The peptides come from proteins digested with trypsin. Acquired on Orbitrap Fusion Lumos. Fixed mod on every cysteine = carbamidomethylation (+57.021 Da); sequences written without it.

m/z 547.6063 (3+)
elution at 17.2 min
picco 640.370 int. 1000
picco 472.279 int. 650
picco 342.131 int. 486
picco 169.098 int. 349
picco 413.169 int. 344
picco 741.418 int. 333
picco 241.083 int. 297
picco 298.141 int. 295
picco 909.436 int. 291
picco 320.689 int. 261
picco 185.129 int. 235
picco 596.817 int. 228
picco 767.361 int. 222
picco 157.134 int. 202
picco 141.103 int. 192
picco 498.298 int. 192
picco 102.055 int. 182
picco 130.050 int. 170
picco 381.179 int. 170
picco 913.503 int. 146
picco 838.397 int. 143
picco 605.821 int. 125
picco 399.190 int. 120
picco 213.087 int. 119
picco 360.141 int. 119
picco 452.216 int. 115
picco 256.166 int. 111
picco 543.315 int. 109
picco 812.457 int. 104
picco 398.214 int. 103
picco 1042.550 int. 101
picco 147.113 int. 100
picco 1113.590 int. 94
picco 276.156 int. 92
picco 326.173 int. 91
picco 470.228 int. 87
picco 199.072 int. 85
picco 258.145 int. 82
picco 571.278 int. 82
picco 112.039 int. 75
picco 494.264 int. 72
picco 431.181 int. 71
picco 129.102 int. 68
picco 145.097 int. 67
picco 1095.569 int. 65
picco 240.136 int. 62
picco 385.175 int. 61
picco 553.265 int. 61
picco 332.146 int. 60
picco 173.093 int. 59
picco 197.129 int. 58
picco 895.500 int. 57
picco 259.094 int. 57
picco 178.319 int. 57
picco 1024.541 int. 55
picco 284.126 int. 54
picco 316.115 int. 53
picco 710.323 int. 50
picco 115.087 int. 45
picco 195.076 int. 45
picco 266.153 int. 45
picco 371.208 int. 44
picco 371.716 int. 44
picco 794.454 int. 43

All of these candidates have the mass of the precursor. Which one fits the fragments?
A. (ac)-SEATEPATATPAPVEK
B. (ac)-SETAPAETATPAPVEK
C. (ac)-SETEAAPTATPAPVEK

Candidate B: (ac)-SETAPAETATPAPVEK.

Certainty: 0.99
Assignments: a1 = 102.055, y1-H2O = 129.102, b1 = 130.050, internal AP-CO = 141.103, internal TA-CO = 145.097, y1 = 147.113, internal AP = 169.098, internal TA = 173.093, internal PV = 197.129, internal APA = 240.136, b2-H2O = 241.083, y2-H2O = 258.145, b2 = 259.094, internal PAP = 266.153, y2 = 276.156, internal PAE = 298.141, y6²⁺ = 320.689, internal PVE = 326.173, a3 = 332.146, b3-H2O = 342.131, b3 = 360.141, y7²⁺ = 371.208, y8-NH3²⁺ = 398.214, internal ETAP = 399.190, b4-H2O = 413.169, b4 = 431.181, internal PAETA = 470.228, y4 = 472.279, internal PAPVE = 494.264, y5 = 543.315, internal PAETAT = 571.278, y12-H2O²⁺ = 596.817, y12²⁺ = 605.821, y6 = 640.370, y7 = 741.418, y8-H2O = 794.454, y8 = 812.457, y9-H2O = 895.500, y9 = 913.503, y10-H2O = 1024.541, y10 = 1042.550, y11-H2O = 1095.569, y11 = 1113.590
Apparently also in the isolation window: ALAAGGYDVEK, 2+, precursor 547.28. Ions: b2 = 185.129, b3 = 256.166, y7 = 767.361, y8 = 838.397, y9 = 909.436